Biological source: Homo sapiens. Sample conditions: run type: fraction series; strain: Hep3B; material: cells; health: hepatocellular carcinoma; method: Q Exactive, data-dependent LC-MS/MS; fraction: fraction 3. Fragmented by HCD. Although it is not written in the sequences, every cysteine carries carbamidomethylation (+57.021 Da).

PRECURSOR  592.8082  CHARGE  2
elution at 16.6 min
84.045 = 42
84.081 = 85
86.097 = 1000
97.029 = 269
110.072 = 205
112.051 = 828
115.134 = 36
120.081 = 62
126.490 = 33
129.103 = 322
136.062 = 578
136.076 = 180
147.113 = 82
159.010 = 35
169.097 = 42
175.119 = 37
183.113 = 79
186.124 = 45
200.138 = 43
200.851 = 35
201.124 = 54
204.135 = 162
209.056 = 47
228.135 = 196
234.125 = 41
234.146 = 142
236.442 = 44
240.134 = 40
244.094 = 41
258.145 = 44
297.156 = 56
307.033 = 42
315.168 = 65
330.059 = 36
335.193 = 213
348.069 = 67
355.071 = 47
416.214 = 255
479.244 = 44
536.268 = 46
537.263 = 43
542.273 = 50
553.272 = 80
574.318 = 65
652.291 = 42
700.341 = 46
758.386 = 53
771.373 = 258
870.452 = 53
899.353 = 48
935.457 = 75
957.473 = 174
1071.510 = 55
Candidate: INSVAFHPDGK
Probability: 99%
Molecular formula: C53H81N15O16; Precursor error: +2.8 ppm; Backbone bonds with an ion: 9 of 10; From protein: Eukaryotic translation initiation factor 3 subunit I (EIF3I, Q13347); Organism: Homo sapiens; Observed mass: 1183.602 Da; Order not shown by the fragments: P8-D9
Matched peaks: 84.08: immonium K-NH3, 86.10: immonium L/I, 110.07: immonium H, 120.08: immonium F, 129.10: y1-H2O, 147.11: y1, 186.12: y2-H2O, 200.14: a2, 204.14: y2, 228.14: b2, 240.13: internal SVA-H2O, 258.15: internal SVA, 297.16: b3-H2O, 315.17: b3, 416.21: y4, 479.24: y9++, 536.27: y10++, 553.27: y5, 700.34: y6, 771.37: y7, 870.45: y8, 957.47: y9, 1071.51: y10